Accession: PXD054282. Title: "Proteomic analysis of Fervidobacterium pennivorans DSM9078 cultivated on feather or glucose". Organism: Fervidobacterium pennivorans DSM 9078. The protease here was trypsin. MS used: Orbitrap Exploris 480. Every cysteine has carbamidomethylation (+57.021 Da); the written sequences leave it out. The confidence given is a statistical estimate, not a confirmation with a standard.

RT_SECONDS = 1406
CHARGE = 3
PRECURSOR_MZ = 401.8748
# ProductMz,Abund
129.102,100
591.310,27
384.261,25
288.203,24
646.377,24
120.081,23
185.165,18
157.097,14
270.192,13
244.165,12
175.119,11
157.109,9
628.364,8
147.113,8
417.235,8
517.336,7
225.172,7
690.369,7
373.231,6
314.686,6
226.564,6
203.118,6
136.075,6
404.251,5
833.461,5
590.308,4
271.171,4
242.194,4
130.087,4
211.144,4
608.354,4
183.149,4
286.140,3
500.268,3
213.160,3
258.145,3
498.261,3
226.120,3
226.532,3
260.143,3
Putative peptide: FMTSTTKYPK
P(correct): 0.35
Other contenders: none in contention
Fragment assignments: {"120.081": "imm(F)", "129.102": "y1-H2O", "130.087": "y1-NH3", "136.075": "imm(Y)", "147.113": "y1", "244.165": "y2"}